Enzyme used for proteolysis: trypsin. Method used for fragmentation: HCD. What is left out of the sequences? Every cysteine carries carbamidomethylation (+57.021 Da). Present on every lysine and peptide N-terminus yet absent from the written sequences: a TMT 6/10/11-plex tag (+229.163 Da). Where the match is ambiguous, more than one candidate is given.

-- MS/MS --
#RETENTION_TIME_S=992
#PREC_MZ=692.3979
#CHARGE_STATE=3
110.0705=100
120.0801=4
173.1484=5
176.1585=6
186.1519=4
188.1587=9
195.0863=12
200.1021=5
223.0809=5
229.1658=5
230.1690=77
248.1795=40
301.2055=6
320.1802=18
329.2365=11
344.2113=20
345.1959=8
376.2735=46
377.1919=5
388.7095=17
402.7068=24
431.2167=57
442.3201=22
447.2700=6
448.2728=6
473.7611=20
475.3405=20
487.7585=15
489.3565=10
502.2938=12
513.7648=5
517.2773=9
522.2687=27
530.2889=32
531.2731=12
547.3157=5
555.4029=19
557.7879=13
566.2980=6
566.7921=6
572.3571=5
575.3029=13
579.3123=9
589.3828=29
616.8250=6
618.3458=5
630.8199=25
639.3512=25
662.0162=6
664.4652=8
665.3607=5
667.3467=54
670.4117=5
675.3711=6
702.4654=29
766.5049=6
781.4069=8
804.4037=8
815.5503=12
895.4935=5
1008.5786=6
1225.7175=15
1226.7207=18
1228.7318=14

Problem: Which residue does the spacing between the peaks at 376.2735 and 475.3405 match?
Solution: The interval measures 99.0670 and matches valine (V), residue mass 99.0684.

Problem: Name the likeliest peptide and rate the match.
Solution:
  NWHHGLSAQILNVK (0.99)

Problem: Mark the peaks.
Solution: y1 376.2735; y2 475.3405; y3 589.3828; y4 702.4654; y5 815.5503; b1 344.2113; b2 530.2889; b3 667.3467; b4 804.4037; b4^2 402.7068; b5^2 431.2167; b6^2 487.7585; b7^2 531.2731; b8^2 566.7921; b9^2 630.8199; y3-17 572.3571; b7-18^2 522.2687; b8-18^2 557.7879; a2 502.2938; a3 639.3512; internal HG 195.0863; internal AQ 200.1021; imm. H 110.0705; intact tag 230.1690